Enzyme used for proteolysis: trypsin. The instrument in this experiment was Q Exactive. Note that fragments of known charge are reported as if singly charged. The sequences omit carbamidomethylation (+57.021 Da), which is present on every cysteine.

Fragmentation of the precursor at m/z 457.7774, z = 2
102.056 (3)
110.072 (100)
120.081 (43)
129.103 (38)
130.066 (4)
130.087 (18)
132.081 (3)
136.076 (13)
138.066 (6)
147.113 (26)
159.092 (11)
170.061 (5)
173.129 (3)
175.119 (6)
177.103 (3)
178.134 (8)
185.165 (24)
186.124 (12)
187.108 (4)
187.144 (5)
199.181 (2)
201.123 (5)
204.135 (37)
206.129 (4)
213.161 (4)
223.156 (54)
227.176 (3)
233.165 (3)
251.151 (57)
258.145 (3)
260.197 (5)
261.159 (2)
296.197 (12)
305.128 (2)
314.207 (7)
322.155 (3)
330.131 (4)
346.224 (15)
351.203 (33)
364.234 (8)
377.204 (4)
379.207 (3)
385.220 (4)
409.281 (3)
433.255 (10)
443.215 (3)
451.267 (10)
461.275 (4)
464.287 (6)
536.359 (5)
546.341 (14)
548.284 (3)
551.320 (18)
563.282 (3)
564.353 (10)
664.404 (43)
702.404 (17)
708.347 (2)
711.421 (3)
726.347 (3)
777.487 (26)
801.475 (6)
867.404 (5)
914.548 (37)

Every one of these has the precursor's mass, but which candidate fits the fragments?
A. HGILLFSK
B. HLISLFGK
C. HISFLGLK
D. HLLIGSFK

Answer: B
The b and y ions that match come to 2 for A, 12 for B, 5 for C and 6 for D.

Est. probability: 0.99
Peak labels: y1+ = 147.11, y2+ = 204.14, y3+ = 351.20, y4+ = 464.29, y5+ = 551.32, y6+ = 664.40, y7+ = 777.49, b2+ = 251.15, b3+ = 364.23, b4+ = 451.27, b5+ = 564.35, b6+ = 711.42, y1-H2O+ = 129.10, y1-NH3+ = 130.09, y2-H2O+ = 186.12, y2-NH3+ = 187.11, b3-H2O+ = 346.22, b4-H2O+ = 433.26, b5-H2O+ = 546.34, a2+ = 223.16, a5+ = 536.36, p+ = 914.55, IS-CO internal = 173.13, LI-CO internal = 199.18, IS internal = 201.12, LI internal = 227.18, LF-CO internal = 233.17, LF internal = 261.16, LIS-H2O internal = 296.20, LIS internal = 314.21, ISLF internal = 461.28, Imm-H = 110.07, Imm-F = 120.08